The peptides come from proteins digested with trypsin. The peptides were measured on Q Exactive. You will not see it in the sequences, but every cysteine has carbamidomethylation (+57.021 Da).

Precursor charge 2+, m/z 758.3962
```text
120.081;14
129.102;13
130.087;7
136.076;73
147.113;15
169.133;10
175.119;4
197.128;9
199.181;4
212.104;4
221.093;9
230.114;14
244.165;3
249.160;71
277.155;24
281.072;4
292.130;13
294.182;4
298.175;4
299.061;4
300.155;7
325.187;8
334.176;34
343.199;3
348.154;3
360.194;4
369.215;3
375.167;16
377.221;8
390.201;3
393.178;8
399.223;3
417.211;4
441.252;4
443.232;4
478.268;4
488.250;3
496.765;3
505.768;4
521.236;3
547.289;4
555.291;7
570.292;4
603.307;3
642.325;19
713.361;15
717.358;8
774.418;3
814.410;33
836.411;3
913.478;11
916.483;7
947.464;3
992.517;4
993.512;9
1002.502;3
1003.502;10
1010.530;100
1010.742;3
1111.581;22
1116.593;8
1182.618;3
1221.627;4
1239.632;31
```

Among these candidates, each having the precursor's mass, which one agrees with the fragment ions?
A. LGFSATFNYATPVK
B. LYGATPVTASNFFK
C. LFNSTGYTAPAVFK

B, peptide LYGATPVTASNFFK. Matching b and y ions: 2 for A, 16 for B and 2 for C.

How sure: almost certain
Fragment matches:
120.081: immonium F
129.102: y1-H2O
130.087: y1-NH3
136.076: immonium Y
147.113: y1
169.133: int(PV-CO)
197.128: int(PV)
212.104: int(GAT-H2O)
221.093: int(YG)
230.114: int(GAT)
249.160: a2
277.155: b2
292.130: int(YGA)
294.182: y2
298.175: int(TPV)
334.176: b3
369.215: int(ATPV)
393.178: int(YGAT)
399.223: int(TPVT)
441.252: y3
488.250: b5-H2O
496.765: y9-H2O(2+)
505.768: y9(2+)
547.289: y10-H2O(2+)
555.291: y4
570.292: int(PVTASN)
603.307: b6
642.325: y5
713.361: y6
814.410: y7
913.478: y8
992.517: y9-H2O
993.512: y9-NH3
1010.530: y9
1111.581: y10
1182.618: y11
1221.627: y12-H2O
1239.632: y12